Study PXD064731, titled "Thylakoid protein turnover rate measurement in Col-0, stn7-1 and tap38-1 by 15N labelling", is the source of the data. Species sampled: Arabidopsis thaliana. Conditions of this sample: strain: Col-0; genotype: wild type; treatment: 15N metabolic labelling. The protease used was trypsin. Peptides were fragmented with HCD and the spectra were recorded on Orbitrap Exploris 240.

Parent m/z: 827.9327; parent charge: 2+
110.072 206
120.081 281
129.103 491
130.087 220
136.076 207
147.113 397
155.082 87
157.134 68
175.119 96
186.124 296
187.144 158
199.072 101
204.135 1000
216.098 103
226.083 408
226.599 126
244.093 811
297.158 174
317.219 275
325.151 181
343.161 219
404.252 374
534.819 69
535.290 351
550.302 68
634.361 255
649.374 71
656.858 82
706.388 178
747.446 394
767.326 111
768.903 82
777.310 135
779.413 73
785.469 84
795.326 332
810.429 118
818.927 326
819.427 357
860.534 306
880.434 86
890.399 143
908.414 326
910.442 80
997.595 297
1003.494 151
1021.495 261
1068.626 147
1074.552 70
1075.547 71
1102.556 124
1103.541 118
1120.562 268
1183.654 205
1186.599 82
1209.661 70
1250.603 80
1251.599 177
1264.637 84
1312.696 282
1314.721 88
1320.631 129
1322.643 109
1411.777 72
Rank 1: ENVEDAHILVMSLGK
Est. probability: 99%
Competing matches: none close
Elemental formula: C71H119N19O24S; Precursor error: +6.8 ppm
Peak identities:
110.072 206 immonium H
120.081 281 ?
129.103 491 y1-H2O
130.087 220 y1-NH3
136.076 207 ?
147.113 397 y1
155.082 87 ?
157.134 68 ?
175.119 96 ?
186.124 296 y2-H2O
187.144 158 ?
199.072 101 ?
204.135 1000 y2
216.098 103 a2
226.083 408 b2-H2O
226.599 126 ?
244.093 811 b2
297.158 174 ?
317.219 275 y3
325.151 181 b3-H2O
343.161 219 b3
404.252 374 y4
534.819 69 y10++
535.290 351 y5
550.302 68 ?
634.361 255 y6
649.374 71 ?
656.858 82 y12++
706.388 178 y13++
747.446 394 y7
767.326 111 ?
768.903 82 ?
777.310 135 b7-H2O
779.413 73 ?
785.469 84 ?
795.326 332 b7
810.429 118 ?
818.927 326 precursor-H2O++
819.427 357 precursor-NH3++
860.534 306 y8
880.434 86 ?
890.399 143 b8-H2O
908.414 326 b8
910.442 80 ?
997.595 297 y9
1003.494 151 b9-H2O
1021.495 261 b9
1068.626 147 y10
1074.552 70 ?
1075.547 71 ?
1102.556 124 b10-H2O
1103.541 118 b10-NH3
1120.562 268 b10
1183.654 205 y11
1186.599 82 ?
1209.661 70 ?
1250.603 80 ?
1251.599 177 b11
1264.637 84 ?
1312.696 282 y12
1314.721 88 ?
1320.631 129 b12-H2O
1322.643 109 ?
1411.777 72 y13